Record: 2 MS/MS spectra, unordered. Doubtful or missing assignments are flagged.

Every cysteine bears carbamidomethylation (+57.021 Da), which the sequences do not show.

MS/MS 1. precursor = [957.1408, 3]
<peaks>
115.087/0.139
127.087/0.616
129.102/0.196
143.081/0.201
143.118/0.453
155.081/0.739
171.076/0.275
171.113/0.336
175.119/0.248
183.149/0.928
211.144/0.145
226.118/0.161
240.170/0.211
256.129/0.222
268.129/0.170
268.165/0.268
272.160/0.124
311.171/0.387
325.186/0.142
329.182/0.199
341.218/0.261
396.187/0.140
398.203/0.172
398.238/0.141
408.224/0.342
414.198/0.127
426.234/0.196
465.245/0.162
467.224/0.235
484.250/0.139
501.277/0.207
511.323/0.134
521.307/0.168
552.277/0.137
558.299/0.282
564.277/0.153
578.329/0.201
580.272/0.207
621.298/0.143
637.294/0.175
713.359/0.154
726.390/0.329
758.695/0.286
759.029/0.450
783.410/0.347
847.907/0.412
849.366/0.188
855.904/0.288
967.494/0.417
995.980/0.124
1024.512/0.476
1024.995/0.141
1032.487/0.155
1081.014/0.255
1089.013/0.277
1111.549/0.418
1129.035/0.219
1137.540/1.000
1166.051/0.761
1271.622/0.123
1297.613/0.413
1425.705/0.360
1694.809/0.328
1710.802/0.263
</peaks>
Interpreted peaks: 175.119 [y1], 501.277 [y5], 558.299 [y6], 726.390 [y8], 783.410 [y9], 967.494 [y11], 484.250 [y11++], 1024.512 [y12], 1111.549 [y13], 1297.613 [y15], 1425.705 [y16], 713.359 [y16++], 1710.802 [y19], 855.904 [y19++], 1032.487 [y24++], 1089.013 [y25++], 1137.540 [y26++], 1166.051 [y27++], 171.113 [b2], 272.160 [b3], 329.182 [b4], 426.234 [b5], 1129.035 [y26-NH3++], 311.171 [b4-H2O], 408.224 [b5-H2O], 521.307 [b6-H2O], 578.329 [b7-H2O], 143.118 [a2], 398.238 [a5], 127.087 [internal GP-CO], 143.081 [internal P(ox)G-CO], 155.081 [internal GP], 171.076 [internal P(ox)G], 183.149 [internal PI-CO], 211.144 [internal PI], 226.118 [internal GPA], 256.129 [internal TGP], 268.129 [internal GPP(ox)], 268.165 [internal GPI], 325.186 [internal GPIG], 396.187 [internal P(ox)GPAG], 414.198 [internal P(ox)GDK], 467.224 [internal P(ox)GPAGA]
Ranking: {"GLTGPIGPP(ox)GPAGAP(ox)GDKGESGPSGPAGPTGAR": "45%", "GLTGPIGP(ox)P(ox)GPAGAPGDKGESGPSGPAGPTGAR": "10%", "GLTGPIGPP(ox)GP(ox)AGAPGDKGESGPSGPAGPTGAR": "10%"}

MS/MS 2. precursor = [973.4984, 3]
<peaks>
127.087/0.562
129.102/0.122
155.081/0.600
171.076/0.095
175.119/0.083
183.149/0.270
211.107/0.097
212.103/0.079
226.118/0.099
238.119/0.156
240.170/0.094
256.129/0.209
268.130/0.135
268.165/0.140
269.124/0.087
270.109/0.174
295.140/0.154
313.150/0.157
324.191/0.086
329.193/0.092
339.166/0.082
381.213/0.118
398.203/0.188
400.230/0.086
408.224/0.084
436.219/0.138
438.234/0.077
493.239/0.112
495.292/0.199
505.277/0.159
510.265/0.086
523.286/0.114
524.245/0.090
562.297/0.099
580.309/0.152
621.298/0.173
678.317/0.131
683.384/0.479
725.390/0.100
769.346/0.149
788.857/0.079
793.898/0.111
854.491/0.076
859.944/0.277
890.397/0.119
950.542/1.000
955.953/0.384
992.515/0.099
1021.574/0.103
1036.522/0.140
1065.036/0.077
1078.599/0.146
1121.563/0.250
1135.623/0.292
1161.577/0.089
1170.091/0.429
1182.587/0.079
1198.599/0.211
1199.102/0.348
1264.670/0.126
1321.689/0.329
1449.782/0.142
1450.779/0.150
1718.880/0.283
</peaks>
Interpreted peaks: 175.119 [y1], 329.193 [y3], 400.230 [y4], 683.384 [y7], 950.542 [y10], 1021.574 [y11], 1078.599 [y12], 1135.623 [y13], 1264.670 [y14], 1321.689 [y15], 1449.782 [y16], 725.390 [y16++], 1718.880 [y19], 859.944 [y19++], 1036.522 [y23++], 1065.036 [y24++], 1121.563 [y25++], 1170.091 [y26++], 1198.599 [y27++], 155.081 [b2], 256.129 [b3], 313.150 [b4], 523.286 [b6], 580.309 [b7], 1161.577 [y26-NH3++], 238.119 [b3-H2O], 295.140 [b4-H2O], 505.277 [b6-H2O], 562.297 [b7-H2O], 1182.587 [b14-H2O], 127.087 [a2], 495.292 [a6], 171.076 [internal P(ox)G], 211.107 [internal PP(ox)], 226.118 [internal QP], 268.130 [internal GPP(ox)], 268.165 [internal GPI], 270.109 [internal PGD], 339.166 [internal P(ox)GPA], 381.213 [internal IGPP(ox)], 398.203 [internal PGDK], 436.219 [internal PP(ox)GPA], 438.234 [internal PGLP(ox)G], 493.239 [internal PP(ox)GPAG], 524.245 [internal P(ox)GPAGQ], 1199.102 [y27++ isotope], 1450.779 [y16 isotope]
Ranking: {"GPTGPIGPP(ox)GPAGQPGDKGEGGAPGLP(ox)GIAGPR": "75%"}

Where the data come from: Sampled organism(s): Homo sapiens. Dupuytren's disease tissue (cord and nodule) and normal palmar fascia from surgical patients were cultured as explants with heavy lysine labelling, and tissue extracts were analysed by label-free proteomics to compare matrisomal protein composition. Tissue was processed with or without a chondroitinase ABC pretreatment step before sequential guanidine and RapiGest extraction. Proteins were digested with trypsin. The instrument in this experiment was Q Exactive.